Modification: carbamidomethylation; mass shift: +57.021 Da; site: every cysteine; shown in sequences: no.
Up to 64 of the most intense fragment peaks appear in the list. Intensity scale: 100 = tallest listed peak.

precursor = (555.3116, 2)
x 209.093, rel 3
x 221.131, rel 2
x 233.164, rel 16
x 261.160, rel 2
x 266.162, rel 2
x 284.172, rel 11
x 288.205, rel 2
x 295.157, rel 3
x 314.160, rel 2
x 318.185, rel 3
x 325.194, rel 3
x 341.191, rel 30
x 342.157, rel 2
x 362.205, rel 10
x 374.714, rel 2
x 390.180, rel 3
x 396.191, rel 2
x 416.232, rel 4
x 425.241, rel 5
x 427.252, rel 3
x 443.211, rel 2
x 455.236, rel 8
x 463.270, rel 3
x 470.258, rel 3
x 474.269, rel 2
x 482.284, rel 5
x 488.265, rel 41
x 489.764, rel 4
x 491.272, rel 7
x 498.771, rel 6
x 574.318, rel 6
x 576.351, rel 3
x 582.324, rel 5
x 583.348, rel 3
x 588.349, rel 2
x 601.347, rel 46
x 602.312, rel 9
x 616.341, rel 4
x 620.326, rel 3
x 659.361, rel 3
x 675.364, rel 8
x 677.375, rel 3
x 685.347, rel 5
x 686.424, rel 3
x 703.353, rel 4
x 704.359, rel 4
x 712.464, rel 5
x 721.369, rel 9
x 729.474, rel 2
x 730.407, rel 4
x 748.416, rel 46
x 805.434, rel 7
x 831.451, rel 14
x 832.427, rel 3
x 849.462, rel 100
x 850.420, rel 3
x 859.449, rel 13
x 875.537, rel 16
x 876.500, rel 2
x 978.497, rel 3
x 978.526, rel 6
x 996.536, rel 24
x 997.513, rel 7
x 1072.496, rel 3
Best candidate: LFTFIFGHK
How sure: low
Other possibilities: LFTFLFGHK, low
The I/L forms fit the peaks equally well.
Observed mass: 1108.609 Da
Peak labels (first sequence):
mz,ion
233.164,a2
261.160,b2
266.162,y2-H2O
284.172,y2
341.191,y3
342.157,int. FGH
362.205,b3
374.714,y6²⁺
396.191,int. FTF
416.232,y7-H2O²⁺
425.241,y7²⁺
488.265,y4
489.764,y8-H2O²⁺
491.272,b4-H2O
498.771,y8²⁺
601.347,y5
748.416,y6
831.451,y7-H2O
832.427,y7-NH3
849.462,y7
978.526,y8-H2O
996.536,y8

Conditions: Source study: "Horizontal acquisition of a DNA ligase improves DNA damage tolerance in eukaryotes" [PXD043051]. The sample derives from Adineta vaga. Sample details: material: whole animal soluble protein extract. The enzyme used for digestion was trypsin. Instrument used: timsTOF Pro.